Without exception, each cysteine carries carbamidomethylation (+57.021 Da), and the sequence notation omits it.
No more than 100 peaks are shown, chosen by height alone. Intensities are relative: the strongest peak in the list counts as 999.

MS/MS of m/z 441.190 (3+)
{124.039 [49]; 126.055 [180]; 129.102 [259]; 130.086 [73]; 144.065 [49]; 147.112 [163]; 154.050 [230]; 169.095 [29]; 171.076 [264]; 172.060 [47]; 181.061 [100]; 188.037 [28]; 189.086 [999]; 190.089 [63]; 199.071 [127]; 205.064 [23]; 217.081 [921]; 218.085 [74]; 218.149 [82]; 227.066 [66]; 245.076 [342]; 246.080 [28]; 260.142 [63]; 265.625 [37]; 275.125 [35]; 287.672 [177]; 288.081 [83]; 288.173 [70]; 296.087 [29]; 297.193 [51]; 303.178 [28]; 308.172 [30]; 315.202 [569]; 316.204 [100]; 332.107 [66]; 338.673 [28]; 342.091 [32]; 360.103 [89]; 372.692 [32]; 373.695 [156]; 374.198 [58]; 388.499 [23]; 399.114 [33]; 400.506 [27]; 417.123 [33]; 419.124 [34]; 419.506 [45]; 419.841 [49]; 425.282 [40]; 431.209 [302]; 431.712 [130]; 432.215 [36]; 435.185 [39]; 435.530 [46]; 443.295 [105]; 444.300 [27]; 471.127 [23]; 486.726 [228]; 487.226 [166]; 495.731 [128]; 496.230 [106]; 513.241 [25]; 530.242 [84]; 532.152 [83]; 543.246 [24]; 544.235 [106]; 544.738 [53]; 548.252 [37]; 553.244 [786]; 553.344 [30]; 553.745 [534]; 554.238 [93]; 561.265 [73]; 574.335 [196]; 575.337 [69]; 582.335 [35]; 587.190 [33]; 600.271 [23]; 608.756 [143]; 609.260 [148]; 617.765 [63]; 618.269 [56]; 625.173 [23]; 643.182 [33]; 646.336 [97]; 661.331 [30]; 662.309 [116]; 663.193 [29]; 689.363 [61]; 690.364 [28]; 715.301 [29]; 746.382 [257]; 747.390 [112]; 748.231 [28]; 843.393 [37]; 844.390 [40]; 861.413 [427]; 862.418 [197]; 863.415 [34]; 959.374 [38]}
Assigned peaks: y(1) +K at 147.112; y(2) +A at 218.149; y(3) +P at 315.202; y(4) +K at 443.295; y(5) +M at 574.335; y(5)^2+ at 287.672; y(6) +D at 689.363; y(7) +G at 746.382; y(7)^2+ at 373.695; y(8) +D at 861.413; y(8)^2+ at 431.209; y(9)^2+ +E at 495.731; y(10)^2+ +D at 553.244; y(11)^2+ +E at 617.765; b(2) +SE at 217.081; b(3) +D at 332.107; b(7) at 748.231; y(1)-H2O at 129.102; y(1)-NH3 at 130.086; y(3)-H2O at 297.193; y(8)-H2O at 843.393; y(8)-NH3 at 844.390; y(9)-H2O^2+ at 486.726; y(10)-H2O^2+ at 544.235; y(11)-H2O^2+ at 608.756; b(2)-H2O at 199.071; a(2) at 189.086; parent-H2O^3+ at 435.185; int. PA at 169.095; int. ED-H2O at 227.066; int. ED at 245.076; int. MK at 260.142; int. DGD at 288.081; int. DED-H2O at 342.091; int. DED at 360.103; int. DEDG at 417.123; int. DGDM at 419.124; a(2) 13C at 190.089; b(2) 13C at 218.085; int. ED 13C at 246.080; y(5)^2+ 13C at 288.173; y(3) 13C at 316.204; y(7)^2+ 13C at 374.198; y(8)^2+ 13C at 431.712; y(8)^2+ 13C2 at 432.215; y(4) 13C at 444.300; y(9)-H2O^2+ 13C at 487.226; y(9)^2+ 13C at 496.230; y(10)-H2O^2+ 13C at 544.738; y(10)^2+ 13C at 553.745; y(5) 13C at 575.337; y(11)-H2O^2+ 13C at 609.260; y(11)^2+ 13C at 618.269; y(6) 13C at 690.364; y(7) 13C at 747.390; y(8) 13C at 862.418; y(8) 13C2 at 863.415
Possible sequences:
1. SEDEDGDMKPAK: confident
Molecular formula: C52H84N14O24S
Explained intensity: 80%
Residues whose order the peaks leave open: none

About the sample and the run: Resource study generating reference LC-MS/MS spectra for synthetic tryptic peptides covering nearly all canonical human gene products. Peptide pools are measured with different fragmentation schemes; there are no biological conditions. Recorded for this sample: run type: standard. The data were collected using HCD fragmentation. Source: synthetic peptides.